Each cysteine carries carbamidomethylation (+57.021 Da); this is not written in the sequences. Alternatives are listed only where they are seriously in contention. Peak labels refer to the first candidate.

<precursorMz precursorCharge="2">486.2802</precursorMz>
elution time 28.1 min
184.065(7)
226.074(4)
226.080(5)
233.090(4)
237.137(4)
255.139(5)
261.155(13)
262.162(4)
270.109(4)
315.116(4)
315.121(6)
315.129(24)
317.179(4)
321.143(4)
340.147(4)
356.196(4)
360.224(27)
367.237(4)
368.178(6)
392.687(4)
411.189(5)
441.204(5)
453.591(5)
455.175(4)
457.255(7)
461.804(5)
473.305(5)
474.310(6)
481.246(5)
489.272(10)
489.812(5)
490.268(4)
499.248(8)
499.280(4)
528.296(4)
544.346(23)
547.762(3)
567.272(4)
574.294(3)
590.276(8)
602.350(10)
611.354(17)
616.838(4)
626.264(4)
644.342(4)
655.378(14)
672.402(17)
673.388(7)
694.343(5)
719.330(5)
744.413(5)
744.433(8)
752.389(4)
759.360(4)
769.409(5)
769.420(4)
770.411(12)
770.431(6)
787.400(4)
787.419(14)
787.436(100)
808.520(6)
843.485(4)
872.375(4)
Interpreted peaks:
261.155,y3
315.129,internal DQA
360.224,y4
411.189,b4-NH3
473.305,y5
481.246,b5-H2O
499.248,b5
544.346,y6
655.378,y7-NH3
672.402,y7
769.420,y8-H2O
770.411,y8-NH3
787.436,y8
Proposed sequence: AIDQAIVGGK (prob. 99%)
PTMs: none
Chemical formula: C42H74N12O14
Calculated mass: 970.5447 Da
Intensity explained: 49%
Bond coverage: 6 of 9
Order not fixed by the main ion series: A1-I2, G8-K10

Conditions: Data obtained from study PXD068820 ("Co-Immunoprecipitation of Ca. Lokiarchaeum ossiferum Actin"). organism=Candidatus Lokiarchaeum ossiferum. Experimental condition: material: formaldehyde-crosslinked cell lysate; treatment: IgG beads (control); extract: immunoprecipitation, on-bead digest. Proteins were digested with trypsin. Run on timsTOF HT.